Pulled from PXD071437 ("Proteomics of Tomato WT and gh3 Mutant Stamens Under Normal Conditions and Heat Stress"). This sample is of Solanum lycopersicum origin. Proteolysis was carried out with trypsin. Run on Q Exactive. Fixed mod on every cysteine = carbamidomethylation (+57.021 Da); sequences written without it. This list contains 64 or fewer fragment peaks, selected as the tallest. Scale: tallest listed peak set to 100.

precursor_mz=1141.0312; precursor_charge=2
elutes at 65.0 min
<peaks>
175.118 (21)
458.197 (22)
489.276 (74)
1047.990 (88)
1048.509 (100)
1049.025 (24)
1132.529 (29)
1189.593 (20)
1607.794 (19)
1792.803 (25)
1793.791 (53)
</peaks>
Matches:
  ADRDESSPYAAMLAAQDVSQR | 0.90
Mods: none | Calculated mass: 2280.0441 Da | Bonds covered: 5 of 20 | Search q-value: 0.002 | Observed mass: 2280.048 Da
Annotation:
m/z 1047.990: y19^2
m/z 489.276: y4
m/z 458.197: b4
m/z 175.118: y1
m/z 1189.593: y11